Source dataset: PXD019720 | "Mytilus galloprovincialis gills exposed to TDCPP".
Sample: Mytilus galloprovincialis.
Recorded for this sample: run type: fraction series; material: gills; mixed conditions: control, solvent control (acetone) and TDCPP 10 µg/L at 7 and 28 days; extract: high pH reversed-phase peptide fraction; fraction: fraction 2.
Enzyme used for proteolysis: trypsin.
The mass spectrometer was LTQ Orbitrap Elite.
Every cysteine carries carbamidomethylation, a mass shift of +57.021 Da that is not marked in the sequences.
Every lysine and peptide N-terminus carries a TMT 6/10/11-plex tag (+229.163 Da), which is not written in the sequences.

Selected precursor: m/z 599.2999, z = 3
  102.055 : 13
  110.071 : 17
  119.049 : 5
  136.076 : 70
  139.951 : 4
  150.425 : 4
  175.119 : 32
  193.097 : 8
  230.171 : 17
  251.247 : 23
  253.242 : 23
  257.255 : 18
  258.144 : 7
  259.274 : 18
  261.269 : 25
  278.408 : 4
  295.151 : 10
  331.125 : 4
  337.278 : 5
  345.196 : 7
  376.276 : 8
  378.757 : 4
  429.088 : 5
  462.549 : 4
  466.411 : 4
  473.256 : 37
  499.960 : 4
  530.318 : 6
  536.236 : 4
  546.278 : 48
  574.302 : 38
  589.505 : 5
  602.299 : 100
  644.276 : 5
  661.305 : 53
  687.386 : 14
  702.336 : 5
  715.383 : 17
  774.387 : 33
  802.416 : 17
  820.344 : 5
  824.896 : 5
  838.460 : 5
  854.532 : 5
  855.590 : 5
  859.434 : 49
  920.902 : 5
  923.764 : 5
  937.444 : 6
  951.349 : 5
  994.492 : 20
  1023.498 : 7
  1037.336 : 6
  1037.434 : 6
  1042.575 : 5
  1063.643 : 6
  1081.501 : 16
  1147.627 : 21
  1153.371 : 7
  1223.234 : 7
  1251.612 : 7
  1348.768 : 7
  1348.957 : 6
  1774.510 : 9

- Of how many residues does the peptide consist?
  The peptide has 13 residues.

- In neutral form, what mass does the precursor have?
  Take the m/z, subtract 1.00728, multiply what remains by 3, and you get 1794.878 Da.

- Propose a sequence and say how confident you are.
    DQEISGYIDYAHR, probability 0.99

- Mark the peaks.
  175.119 (y1), 546.278 (y4), 661.305 (y5), 774.387 (y6), 937.444 (y7), 1081.501 (y9), 345.196 (b1), 473.256 (b2), 602.299 (b3), 715.383 (b4), 802.416 (b5), 859.434 (b6), 295.151 (y2-NH3), 644.276 (y5-NH3), 574.302 (a3), 687.386 (a4), 258.144 (int ISG), 102.055 (imm E), 110.071 (imm H), 136.076 (imm Y), 230.171 (whole tag)

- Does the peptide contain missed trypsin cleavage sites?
  No.

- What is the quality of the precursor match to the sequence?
  m/z (calc) = 599.2986; error = +2.2 ppm.

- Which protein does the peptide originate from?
  Cilia- and flagella-associated protein 299 (MGAL_10B025082, A0A8B6FJS1), residues 122 to 134.